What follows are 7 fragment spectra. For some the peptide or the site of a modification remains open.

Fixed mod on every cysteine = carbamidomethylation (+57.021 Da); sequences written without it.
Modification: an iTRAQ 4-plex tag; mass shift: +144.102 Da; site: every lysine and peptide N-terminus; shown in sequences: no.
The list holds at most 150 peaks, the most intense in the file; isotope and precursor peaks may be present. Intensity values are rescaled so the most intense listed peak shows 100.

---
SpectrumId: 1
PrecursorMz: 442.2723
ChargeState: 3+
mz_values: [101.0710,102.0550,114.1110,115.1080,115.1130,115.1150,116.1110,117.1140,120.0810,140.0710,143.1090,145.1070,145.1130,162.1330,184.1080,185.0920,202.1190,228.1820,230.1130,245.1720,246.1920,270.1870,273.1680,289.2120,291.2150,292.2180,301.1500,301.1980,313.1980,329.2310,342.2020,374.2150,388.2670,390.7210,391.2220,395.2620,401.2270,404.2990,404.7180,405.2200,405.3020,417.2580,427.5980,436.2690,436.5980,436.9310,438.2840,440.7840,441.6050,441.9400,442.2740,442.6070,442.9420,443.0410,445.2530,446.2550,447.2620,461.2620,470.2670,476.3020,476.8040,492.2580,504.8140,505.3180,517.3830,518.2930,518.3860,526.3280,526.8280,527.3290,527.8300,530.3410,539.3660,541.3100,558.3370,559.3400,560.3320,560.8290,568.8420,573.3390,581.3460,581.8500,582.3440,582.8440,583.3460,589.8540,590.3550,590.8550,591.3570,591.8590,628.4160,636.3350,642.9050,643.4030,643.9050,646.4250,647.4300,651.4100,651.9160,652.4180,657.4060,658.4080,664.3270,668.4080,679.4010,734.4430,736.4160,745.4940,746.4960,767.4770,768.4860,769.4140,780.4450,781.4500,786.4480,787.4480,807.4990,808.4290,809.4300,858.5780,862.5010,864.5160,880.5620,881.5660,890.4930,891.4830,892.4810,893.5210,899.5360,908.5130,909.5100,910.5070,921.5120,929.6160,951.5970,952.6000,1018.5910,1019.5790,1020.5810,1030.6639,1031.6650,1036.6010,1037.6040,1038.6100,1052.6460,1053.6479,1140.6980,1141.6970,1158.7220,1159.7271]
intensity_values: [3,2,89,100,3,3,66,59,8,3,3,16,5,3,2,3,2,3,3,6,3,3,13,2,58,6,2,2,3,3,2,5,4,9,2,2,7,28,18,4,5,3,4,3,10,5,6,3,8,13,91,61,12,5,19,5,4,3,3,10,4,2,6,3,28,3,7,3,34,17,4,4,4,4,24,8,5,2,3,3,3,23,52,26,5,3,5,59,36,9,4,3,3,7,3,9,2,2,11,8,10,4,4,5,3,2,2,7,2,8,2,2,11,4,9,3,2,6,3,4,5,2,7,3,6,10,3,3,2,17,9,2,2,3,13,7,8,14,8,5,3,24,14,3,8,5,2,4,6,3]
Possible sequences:
1. QTFITSVIK (30%)
Fragment annotation: y1 291.2150 | y2 404.2990 | y7 951.5970 | y7²⁺ 476.3020 | y8 1052.6460 | y8²⁺ 526.8280 | b1 273.1680 | b2 374.2150 | b7 921.5120 | a1 245.1720 | a7 893.5210 | prec-H2O³⁺ 436.2690 | prec-NH3³⁺ 436.5980 | prec³⁺ 442.2740 | Q immonium 101.0710 | F immonium 120.0810 | reporter ion 114.1110 | reporter ion 115.1080 | reporter ion 115.1130 | reporter ion 115.1150 | reporter ion 116.1110 | reporter ion 117.1140 | y1 isotope 292.2180 | y2 isotope 405.3020 | prec-NH3³⁺ isotope 436.9310 | prec³⁺ isotope 442.6070 | prec³⁺ 2nd isotope 442.9420 | y7²⁺ isotope 476.8040 | y8²⁺ isotope 527.3290 | y8²⁺ 2nd isotope 527.8300 | y7 isotope 952.6000 | y8 isotope 1053.6479

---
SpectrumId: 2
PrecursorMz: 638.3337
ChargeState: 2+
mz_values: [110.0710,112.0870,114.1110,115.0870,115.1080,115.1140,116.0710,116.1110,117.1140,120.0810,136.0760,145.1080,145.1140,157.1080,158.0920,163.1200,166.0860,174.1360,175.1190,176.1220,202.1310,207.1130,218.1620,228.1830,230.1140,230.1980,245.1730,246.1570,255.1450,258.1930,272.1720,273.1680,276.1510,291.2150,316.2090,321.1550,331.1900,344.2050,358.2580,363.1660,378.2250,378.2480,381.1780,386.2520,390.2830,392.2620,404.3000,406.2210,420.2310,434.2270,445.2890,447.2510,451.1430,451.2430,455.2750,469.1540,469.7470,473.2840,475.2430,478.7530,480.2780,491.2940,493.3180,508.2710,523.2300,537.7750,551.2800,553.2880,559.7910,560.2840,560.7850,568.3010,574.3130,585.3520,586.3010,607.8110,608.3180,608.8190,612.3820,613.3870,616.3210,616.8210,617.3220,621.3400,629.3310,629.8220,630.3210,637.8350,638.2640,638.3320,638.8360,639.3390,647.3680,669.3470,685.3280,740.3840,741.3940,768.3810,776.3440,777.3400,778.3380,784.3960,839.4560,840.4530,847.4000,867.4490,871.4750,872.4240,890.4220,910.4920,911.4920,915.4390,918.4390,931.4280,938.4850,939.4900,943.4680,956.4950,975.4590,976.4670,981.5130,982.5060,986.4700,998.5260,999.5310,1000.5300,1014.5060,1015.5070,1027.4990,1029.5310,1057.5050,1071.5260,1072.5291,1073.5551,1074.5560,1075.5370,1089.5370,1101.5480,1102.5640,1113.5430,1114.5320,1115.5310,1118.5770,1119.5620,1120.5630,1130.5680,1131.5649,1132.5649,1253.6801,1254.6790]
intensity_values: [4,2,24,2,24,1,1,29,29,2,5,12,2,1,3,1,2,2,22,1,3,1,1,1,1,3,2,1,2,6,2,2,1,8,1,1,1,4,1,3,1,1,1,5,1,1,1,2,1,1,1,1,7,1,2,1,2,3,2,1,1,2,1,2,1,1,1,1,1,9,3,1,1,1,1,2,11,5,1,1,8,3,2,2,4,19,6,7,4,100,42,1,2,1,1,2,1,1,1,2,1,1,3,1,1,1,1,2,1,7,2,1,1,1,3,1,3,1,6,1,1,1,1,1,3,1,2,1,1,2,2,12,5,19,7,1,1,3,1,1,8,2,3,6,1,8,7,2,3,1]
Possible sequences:
1. LSQEHQAYR (85%)
Calculated monoisotopic mass: 1274.6489 Da; Intensity explained: 61%; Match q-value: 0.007; Taxon: Mus musculus
Fragment annotation: y1 175.1190 | y7 931.4280 | b1 258.1930 | b3 473.2840 | b6 867.4490 | b6²⁺ 434.2270 | b7 938.4850 | b7²⁺ 469.7470 | b8 1101.5480 | b8²⁺ 551.2800 | y1-H2O 157.1080 | y1-NH3 158.0920 | y2-NH3 321.1550 | b3-H2O 455.2750 | a1 230.1980 | a3 445.2890 | a6 839.4560 | a7 910.4920 | a8 1073.5551 | prec-H2O²⁺ 629.3310 | prec-NH3²⁺ 629.8220 | prec²⁺ 638.3320 | int. QAY 363.1660 | int. QEHQ 523.2300 | H immonium 110.0710 | R-NH3 immonium 112.0870 | Y immonium 136.0760 | whole tag 145.1080 | reporter ion 114.1110 | reporter ion 115.1080 | reporter ion 115.1140 | reporter ion 116.1110 | reporter ion 117.1140 | y1 isotope 176.1220 | prec-NH3²⁺ isotope 630.3210 | prec²⁺ isotope 638.8360 | prec²⁺ 2nd isotope 639.3390 | a6 isotope 840.4530 | a7 isotope 911.4920 | b7 isotope 939.4900 | a8 isotope 1074.5560

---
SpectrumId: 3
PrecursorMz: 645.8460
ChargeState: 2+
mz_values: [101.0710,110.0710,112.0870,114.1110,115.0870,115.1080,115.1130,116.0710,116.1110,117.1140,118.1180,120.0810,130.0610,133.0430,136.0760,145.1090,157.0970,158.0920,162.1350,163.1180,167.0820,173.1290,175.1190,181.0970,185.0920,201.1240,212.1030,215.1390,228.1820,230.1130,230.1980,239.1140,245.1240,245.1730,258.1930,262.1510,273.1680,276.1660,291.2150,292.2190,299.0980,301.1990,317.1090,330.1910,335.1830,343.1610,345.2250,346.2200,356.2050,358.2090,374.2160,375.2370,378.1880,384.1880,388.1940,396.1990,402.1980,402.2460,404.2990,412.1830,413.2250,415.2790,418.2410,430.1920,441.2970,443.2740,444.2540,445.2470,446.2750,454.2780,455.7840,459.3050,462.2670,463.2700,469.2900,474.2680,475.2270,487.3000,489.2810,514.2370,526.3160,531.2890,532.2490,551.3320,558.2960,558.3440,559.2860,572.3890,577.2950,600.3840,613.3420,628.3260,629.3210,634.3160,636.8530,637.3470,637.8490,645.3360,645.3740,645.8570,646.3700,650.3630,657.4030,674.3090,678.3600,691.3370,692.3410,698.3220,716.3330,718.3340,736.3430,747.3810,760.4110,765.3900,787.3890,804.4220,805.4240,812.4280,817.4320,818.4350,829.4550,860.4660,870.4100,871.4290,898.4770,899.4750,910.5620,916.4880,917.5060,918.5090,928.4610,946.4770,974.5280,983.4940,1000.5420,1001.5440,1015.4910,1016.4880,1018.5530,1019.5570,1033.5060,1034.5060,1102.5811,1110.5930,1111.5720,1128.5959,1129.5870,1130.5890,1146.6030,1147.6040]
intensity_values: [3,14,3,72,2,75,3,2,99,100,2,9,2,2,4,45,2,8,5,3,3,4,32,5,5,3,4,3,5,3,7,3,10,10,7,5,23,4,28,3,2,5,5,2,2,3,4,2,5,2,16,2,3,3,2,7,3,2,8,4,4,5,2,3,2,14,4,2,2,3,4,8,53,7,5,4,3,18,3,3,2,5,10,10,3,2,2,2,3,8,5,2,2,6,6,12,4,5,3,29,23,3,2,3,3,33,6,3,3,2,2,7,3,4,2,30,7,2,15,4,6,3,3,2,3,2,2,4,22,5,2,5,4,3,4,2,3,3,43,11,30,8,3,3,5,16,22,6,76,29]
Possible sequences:
1. LSEGFSIHTR (99%)
Calculated monoisotopic mass: 1289.6850 Da; Intensity explained: 41%; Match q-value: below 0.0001; Taxon: Mus musculus
Fragment annotation: y1 175.1190 | y2 276.1660 | y3 413.2250 | y5 613.3420 | y6 760.4110 | y7 817.4320 | y8 946.4770 | y9 1033.5060 | b1 258.1930 | b2 345.2250 | b3 474.2680 | b4 531.2890 | b5 678.3600 | b6 765.3900 | y1-NH3 158.0920 | y3-NH3 396.1990 | y8-H2O 928.4610 | y9-H2O 1015.4910 | y9-NH3 1016.4880 | b6-H2O 747.3810 | b7-H2O 860.4660 | a1 230.1980 | a3 446.2750 | a5 650.3630 | H immonium 110.0710 | R-NH3 immonium 112.0870 | F immonium 120.0810 | whole tag 145.1090 | reporter ion 114.1110 | reporter ion 115.1080 | reporter ion 115.1130 | reporter ion 116.1110 | reporter ion 117.1140 | reporter ion isotope 118.1180 | y7 isotope 818.4350 | y9 isotope 1034.5060

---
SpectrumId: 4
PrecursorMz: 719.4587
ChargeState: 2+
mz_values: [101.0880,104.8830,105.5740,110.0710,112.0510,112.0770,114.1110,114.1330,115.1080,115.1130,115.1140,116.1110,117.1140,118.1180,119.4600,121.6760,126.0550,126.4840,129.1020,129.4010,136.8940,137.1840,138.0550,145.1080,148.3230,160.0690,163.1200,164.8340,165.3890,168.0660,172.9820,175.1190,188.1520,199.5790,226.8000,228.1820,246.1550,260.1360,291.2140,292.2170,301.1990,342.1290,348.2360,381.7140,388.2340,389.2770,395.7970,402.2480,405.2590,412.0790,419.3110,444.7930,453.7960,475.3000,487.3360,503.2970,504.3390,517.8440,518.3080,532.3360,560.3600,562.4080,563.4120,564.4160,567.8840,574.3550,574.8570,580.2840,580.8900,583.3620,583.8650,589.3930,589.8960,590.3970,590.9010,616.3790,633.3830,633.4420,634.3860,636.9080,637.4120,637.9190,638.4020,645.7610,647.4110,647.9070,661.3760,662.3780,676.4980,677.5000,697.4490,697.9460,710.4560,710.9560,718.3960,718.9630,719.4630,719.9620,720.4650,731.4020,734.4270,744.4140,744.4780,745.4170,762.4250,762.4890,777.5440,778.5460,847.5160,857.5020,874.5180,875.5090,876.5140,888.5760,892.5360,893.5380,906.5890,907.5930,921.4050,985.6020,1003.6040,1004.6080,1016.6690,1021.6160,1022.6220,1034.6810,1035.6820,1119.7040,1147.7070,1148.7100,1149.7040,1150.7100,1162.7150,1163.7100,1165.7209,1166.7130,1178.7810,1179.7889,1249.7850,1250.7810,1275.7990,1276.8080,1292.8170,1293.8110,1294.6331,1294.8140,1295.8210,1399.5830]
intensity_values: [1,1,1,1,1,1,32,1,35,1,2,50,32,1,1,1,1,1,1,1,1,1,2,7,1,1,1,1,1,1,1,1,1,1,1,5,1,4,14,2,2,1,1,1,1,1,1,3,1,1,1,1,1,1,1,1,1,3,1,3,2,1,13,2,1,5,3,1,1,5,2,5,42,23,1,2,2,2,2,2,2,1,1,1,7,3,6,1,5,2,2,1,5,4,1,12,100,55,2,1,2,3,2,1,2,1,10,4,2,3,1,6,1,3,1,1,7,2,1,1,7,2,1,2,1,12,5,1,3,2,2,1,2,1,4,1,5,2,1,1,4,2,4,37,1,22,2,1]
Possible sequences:
1. DKETLKK (99%)
Calculated monoisotopic mass: 1436.9050 Da; Intensity explained: 72%; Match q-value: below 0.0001
Fragment annotation: y1 291.2140 | y2 563.4120 | y3 676.4980 | y4 777.5440 | y4²⁺ 389.2770 | y5 906.5890 | y5²⁺ 453.7960 | y6 1178.7810 | y6²⁺ 589.8960 | b1 260.1360 | b2 532.3360 | b3 661.3760 | b4 762.4250 | b4²⁺ 381.7140 | b5 875.5090 | b6 1147.7070 | b6²⁺ 574.3550 | y5-H2O 888.5760 | y5-H2O²⁺ 444.7930 | y6-H2O²⁺ 580.8900 | b4-H2O 744.4140 | b5-H2O 857.5020 | a2 504.3390 | a3 633.3830 | a4 734.4270 | a5 847.5160 | a6 1119.7040 | prec-H2O²⁺ 710.4560 | prec²⁺ 719.4630 | int. KE 402.2480 | int. TLK 487.3360 | int. KET 503.2970 | int. KETL 616.3790 | whole tag 145.1080 | reporter ion 114.1110 | reporter ion 115.1080 | reporter ion 115.1130 | reporter ion 115.1140 | reporter ion 116.1110 | reporter ion 117.1140 | reporter ion isotope 118.1180 | y1 isotope 292.2170 | y2 isotope 564.4160 | b6²⁺ isotope 574.8570 | y6²⁺ isotope 590.3970 | y6²⁺ 2nd isotope 590.9010 | a3 isotope 634.3860 | b3 isotope 662.3780 | y3 isotope 677.5000 | prec-H2O²⁺ isotope 710.9560 | prec²⁺ isotope 719.9620 | prec²⁺ 2nd isotope 720.4650 | b4-H2O isotope 745.4170 | y4 isotope 778.5460 | b5 isotope 876.5140 | y5 isotope 907.5930 | b6 isotope 1148.7100 | b6 2nd isotope 1149.7040 | b6 3rd isotope 1150.7100 | y6 isotope 1179.7889

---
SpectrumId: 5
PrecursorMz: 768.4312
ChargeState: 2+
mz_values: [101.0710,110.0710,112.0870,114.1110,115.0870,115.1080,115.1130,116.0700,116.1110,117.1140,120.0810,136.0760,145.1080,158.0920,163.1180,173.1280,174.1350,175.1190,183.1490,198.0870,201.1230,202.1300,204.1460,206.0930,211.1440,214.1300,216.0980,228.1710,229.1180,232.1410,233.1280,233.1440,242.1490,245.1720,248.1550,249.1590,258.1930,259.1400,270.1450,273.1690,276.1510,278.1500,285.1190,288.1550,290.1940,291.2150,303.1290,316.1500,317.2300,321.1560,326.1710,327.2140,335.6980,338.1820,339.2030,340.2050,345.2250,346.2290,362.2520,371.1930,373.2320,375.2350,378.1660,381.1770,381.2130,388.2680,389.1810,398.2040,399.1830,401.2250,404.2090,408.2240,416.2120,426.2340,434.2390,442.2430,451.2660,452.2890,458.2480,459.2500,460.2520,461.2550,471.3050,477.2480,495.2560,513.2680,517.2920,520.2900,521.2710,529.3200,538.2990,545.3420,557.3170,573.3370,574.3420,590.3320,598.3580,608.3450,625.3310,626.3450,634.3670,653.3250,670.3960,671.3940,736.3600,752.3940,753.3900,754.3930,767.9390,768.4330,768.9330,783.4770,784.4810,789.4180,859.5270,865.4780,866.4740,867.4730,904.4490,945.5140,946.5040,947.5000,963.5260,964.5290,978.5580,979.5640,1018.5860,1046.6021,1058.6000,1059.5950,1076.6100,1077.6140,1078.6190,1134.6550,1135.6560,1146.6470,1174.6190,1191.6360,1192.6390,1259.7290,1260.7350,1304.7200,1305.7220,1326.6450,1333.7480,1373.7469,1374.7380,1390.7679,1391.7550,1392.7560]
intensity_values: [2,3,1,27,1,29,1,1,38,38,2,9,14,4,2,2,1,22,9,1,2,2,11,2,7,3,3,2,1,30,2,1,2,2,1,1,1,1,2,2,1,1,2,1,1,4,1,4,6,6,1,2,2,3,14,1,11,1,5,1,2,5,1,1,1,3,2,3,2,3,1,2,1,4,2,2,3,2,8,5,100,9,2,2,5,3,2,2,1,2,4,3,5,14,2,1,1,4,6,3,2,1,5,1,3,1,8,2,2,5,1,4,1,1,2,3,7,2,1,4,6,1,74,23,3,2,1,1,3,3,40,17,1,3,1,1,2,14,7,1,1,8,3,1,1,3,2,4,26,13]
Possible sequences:
1. SIDLPIQSSLYR (99%)
Calculated monoisotopic mass: 1534.8477 Da; Intensity explained: 79%; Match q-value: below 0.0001; Taxon: Mus musculus
Fragment annotation: y1 175.1190 | y2 338.1820 | y3 451.2660 | y4 538.2990 | y5 625.3310 | y6 753.3900 | y7 866.4740 | y8 963.5260 | y9 1076.6100 | y10 1191.6360 | y11 1304.7200 | b1 232.1410 | b2 345.2250 | b3 460.2520 | b4 573.3370 | b5 670.3960 | b6 783.4770 | y1-NH3 158.0920 | y2-NH3 321.1560 | y3-NH3 434.2390 | y4-H2O 520.2900 | y4-NH3 521.2710 | y6-NH3 736.3600 | y8-H2O 945.5140 | y8-NH3 946.5040 | y9-H2O 1058.6000 | y10-NH3 1174.6190 | b2-H2O 327.2140 | b3-H2O 442.2430 | a1 204.1460 | a2 317.2300 | a4 545.3420 | prec²⁺ 768.4330 | int. SL-CO 173.1280 | int. LP-CO 183.1490 | int. QS-H2O 198.0870 | int. SL 201.1230 | int. LP 211.1440 | int. QS 216.0980 | int. ID 229.1180 | int. IQ 242.1490 | int. SSL-H2O 270.1450 | int. QSS-H2O 285.1190 | int. SSL 288.1550 | int. QSS 303.1290 | int. DLP 326.1710 | int. PIQ 339.2030 | int. IQSS 416.2120 | int. PIQS 426.2340 | int. LPIQ 452.2890 | int. PIQSS 513.2680 | Q immonium 101.0710 | R-NH3 immonium 112.0870 | Y immonium 136.0760 | whole tag 145.1080 | reporter ion 114.1110 | reporter ion 115.1080 | reporter ion 115.1130 | reporter ion 116.1110 | reporter ion 117.1140 | b1 isotope 233.1440 | int. PIQ isotope 340.2050 | b2 isotope 346.2290 | b3 isotope 461.2550 | b4 isotope 574.3420 | b5 isotope 671.3940 | y6 isotope 754.3930 | prec²⁺ isotope 768.9330 | b6 isotope 784.4810 | y7 isotope 867.4730 | y8-NH3 isotope 947.5000 | y8 isotope 964.5290 | y9-H2O isotope 1059.5950 | y9 isotope 1077.6140 | y9 2nd isotope 1078.6190 | y10 isotope 1192.6390 | y11 isotope 1305.7220

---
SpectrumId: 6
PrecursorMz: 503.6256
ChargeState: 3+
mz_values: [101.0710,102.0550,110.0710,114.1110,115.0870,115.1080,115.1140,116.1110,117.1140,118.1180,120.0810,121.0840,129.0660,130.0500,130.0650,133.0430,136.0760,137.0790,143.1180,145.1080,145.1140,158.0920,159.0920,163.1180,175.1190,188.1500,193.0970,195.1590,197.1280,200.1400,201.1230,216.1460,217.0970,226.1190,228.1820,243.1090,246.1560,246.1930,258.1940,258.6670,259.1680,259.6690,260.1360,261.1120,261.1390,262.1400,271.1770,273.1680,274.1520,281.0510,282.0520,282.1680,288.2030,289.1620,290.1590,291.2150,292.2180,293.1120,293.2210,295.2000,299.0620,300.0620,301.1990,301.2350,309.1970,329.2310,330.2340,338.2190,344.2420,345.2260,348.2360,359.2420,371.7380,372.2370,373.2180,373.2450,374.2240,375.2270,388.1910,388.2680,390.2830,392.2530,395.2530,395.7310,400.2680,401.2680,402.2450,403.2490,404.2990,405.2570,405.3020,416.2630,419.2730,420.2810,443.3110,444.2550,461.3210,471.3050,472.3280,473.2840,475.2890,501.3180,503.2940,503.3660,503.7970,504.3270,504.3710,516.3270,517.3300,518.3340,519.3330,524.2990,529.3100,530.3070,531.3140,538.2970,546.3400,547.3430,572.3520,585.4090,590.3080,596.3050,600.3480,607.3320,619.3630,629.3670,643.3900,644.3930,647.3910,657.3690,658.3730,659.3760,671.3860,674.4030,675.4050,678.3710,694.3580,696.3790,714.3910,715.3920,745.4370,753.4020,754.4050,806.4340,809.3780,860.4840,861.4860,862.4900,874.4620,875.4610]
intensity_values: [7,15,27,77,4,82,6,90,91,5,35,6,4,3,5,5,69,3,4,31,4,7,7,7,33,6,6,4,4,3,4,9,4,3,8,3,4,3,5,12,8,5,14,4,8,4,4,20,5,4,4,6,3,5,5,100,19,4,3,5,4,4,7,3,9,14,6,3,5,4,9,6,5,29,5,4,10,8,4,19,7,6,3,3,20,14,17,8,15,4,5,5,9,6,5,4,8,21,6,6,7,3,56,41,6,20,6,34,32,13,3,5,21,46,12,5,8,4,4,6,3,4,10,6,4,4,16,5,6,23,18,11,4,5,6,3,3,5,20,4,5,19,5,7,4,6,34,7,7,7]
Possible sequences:
1. HLETAGILGANIR (99%)
Calculated monoisotopic mass: 1507.8593 Da; Intensity explained: 34%; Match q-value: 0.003; Taxon: Mus musculus
Fragment annotation: y1 175.1190 | y2 288.2030 | y3 402.2450 | y4 473.2840 | y5 530.3070 | y6 643.3900 | b1 282.1680 | b2 395.2530 | b3 524.2990 | b5 696.3790 | b6 753.4020 | y1-NH3 158.0920 | y2-NH3 271.1770 | b4-H2O 607.3320 | b5-H2O 678.3710 | E immonium 102.0550 | H immonium 110.0710 | whole tag 145.1080 | reporter ion 114.1110 | reporter ion 115.1080 | reporter ion 115.1140 | reporter ion 116.1110 | reporter ion 117.1140 | reporter ion isotope 118.1180 | y3 isotope 403.2490 | y5 isotope 531.3140 | y6 isotope 644.3930 | b6 isotope 754.4050

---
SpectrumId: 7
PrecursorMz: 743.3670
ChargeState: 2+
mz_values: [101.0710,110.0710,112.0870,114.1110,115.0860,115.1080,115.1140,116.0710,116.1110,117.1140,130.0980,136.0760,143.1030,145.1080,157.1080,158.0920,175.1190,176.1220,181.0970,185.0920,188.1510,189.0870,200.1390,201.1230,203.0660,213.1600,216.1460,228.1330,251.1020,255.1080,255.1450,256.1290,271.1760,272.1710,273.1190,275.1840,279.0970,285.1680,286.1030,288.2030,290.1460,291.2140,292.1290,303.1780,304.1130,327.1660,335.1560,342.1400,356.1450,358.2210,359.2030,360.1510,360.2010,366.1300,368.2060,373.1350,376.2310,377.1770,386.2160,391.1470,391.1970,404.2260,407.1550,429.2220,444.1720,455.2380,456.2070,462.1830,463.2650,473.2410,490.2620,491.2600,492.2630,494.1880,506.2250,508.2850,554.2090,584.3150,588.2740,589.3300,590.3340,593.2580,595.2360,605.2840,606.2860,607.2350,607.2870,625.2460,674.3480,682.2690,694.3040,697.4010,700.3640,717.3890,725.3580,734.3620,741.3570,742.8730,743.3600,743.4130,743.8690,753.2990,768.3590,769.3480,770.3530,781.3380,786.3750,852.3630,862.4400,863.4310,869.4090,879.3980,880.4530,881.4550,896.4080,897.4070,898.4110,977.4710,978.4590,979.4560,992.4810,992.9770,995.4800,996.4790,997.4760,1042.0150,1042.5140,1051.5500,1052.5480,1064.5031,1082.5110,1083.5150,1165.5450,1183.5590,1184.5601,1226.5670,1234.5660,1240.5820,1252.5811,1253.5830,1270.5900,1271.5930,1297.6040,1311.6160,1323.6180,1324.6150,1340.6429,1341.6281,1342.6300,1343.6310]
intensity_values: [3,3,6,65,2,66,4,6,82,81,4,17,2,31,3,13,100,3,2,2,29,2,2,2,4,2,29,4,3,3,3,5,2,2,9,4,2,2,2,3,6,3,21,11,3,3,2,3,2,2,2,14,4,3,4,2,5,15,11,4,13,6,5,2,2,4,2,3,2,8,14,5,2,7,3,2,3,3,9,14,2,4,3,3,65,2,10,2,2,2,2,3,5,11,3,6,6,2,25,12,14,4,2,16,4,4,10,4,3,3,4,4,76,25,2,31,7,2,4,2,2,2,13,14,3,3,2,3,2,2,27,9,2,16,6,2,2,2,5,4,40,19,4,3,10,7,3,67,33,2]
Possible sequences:
1. ASTSDYQVISDR (99%)
Calculated monoisotopic mass: 1484.7229 Da; Intensity explained: 77%; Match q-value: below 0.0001; Taxon: Mus musculus
Fragment annotation: y1 175.1190 | y2 290.1460 | y3 377.1770 | y4 490.2620 | y5 589.3300 | y6 717.3890 | y7 880.4530 | y8 995.4800 | y9 1082.5110 | y10 1183.5590 | y11 1270.5900 | b1 216.1460 | b2 303.1780 | b3 404.2260 | b5 606.2860 | b6 769.3480 | b7 897.4070 | b8 996.4790 | b11 1311.6160 | y1-H2O 157.1080 | y1-NH3 158.0920 | y2-NH3 273.1190 | y3-NH3 360.1510 | y6-NH3 700.3640 | y7-H2O 862.4400 | y7-NH3 863.4310 | y8-H2O 977.4710 | y9-H2O 1064.5031 | y10-H2O 1165.5450 | y11-H2O 1252.5811 | b2-H2O 285.1680 | b3-H2O 386.2160 | b5-H2O 588.2740 | b7-H2O 879.3980 | b8-H2O 978.4590 | a1 188.1510 | a2 275.1840 | a3 376.2310 | a6 741.3570 | a7 869.4090 | prec-H2O²⁺ 734.3620 | int. ST 189.0870 | int. QV-CO 200.1390 | int. IS 201.1230 | int. SD 203.0660 | int. VI 213.1600 | int. QV 228.1330 | int. DY-CO 251.1020 | int. DY 279.0970 | int. TSD-H2O 286.1030 | int. YQ 292.1290 | int. TSD 304.1130 | int. SDY 366.1300 | int. STSD 391.1470 | int. YQV 391.1970 | int. DYQ 407.1550 | int. SDYQ 494.1880 | int. DYQV 506.2250 | Q immonium 101.0710 | R-NH3 immonium 112.0870 | Y immonium 136.0760 | whole tag 145.1080 | reporter ion 114.1110 | reporter ion 115.1080 | reporter ion 115.1140 | reporter ion 116.1110 | reporter ion 117.1140 | y1 isotope 176.1220 | y5 isotope 590.3340 | b5 isotope 607.2870 | b6 isotope 770.3530 | y7 isotope 881.4550 | b7 isotope 898.4110 | b8-H2O isotope 979.4560 | b8 isotope 997.4760 | y9 isotope 1083.5150 | y10 isotope 1184.5601 | y11-H2O isotope 1253.5830 | y11 isotope 1271.5930

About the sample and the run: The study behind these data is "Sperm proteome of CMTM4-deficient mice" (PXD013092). Organism(s): Mus musculus. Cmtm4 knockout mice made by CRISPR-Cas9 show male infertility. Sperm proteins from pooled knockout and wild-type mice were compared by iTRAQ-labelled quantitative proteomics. Cleavage enzyme: trypsin. Instrument of acquisition: Q Exactive.